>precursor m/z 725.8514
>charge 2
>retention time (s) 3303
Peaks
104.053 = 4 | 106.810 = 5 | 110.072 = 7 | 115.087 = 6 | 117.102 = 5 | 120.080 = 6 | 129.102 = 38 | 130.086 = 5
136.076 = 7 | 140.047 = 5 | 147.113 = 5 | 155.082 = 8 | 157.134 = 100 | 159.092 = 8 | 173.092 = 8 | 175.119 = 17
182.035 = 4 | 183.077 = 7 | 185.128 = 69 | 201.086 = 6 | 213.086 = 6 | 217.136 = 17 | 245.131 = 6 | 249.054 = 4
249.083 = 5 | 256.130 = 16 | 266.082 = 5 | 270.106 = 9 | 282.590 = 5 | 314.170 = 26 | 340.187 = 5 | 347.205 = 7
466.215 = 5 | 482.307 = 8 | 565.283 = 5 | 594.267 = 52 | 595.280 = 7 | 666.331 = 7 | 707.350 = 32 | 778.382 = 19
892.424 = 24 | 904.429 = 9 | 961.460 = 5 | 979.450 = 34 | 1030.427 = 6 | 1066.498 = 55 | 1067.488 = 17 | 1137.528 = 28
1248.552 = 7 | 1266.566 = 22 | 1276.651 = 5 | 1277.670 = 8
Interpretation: AIEASSNALSC[Carbamidomethyl]ATR (99%)
Molecular formula: C57H99N19O23S; Precursor error: +0.0 ppm; Share of listed intensity explained: 67%; Bond coverage: 10 of 13; Order not shown by the fragments: A1-I2, S10-C11, A12-T13
Annotated peaks:
- 155.082: int(AT-H2O)
- 157.134: a_2+
- 173.092: int(AT)
- 175.119: y_1+
- 183.077: int(EA-H2O)
- 185.128: b_2+
- 201.086: int(EA)
- 314.170: b_3+
- 347.205: y_3+
- 594.267: y_5+
- 707.350: y_6+
- 778.382: y_7+
- 892.424: y_8+
- 961.460: y_9-H2O+
- 979.450: y_9+
- 1066.498: y_10+
- 1137.528: y_11+
- 1248.552: y_12-H2O+
- 1266.566: y_12+

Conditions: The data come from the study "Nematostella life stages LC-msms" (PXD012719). Taxon: Nematostella vectensis. Digestion protease: trypsin. Note that the data were acquired on Q Exactive with HCD fragmentation.